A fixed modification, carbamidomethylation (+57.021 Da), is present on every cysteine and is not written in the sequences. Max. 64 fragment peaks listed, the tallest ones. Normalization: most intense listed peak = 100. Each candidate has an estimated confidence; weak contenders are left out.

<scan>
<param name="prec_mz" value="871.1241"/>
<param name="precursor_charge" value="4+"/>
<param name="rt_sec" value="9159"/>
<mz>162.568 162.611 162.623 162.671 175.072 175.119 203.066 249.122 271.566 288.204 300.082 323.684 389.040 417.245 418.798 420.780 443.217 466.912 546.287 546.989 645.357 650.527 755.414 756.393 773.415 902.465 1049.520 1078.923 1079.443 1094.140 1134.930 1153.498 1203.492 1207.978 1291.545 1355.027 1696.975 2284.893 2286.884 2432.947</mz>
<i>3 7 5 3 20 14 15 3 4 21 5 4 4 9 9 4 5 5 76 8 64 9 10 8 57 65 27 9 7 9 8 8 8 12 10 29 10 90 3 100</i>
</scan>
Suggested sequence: DSDDDEEVVHVDRDHFMDEFFEQVEEIR
Confidence in the match: 0.90
Modified residues: none | Theoretical neutral mass: 3480.4688 Da | Mass error: -0.4 ppm | Share of listed intensity explained: 72% | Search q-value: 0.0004 | Source protein: Syntaxin-1B (LOC113119657, A0A6P6RH79) | Order not shown by the fragments: D1-S2, D3-D18, E19-F20
Ions assigned: [(2432.947, "b20"), (546.287, "y4"), (902.465, "y7"), (645.357, "y5"), (773.415, "y6"), (1355.027, "b22^2+"), (1049.520, "y8"), (288.204, "y2"), (175.072, "a2"), (203.066, "b2"), (175.119, "y1"), (1207.978, "b20-18^2+"), (755.414, "y6-18"), (417.245, "y3"), (1078.923, "b18^2+"), (756.393, "y6-17"), (1134.930, "b19-17^2+"), (300.082, "b3-18"), (443.217, "y7-17^2+")]

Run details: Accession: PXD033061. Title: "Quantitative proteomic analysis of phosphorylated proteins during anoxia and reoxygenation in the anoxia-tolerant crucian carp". Taxon: Carassius carassius. Recorded for this sample: material: brain; extract: phosphopeptides (TiO2 enrichment). The proteins were cleaved with trypsin. Acquisition instrument: Q Exactive.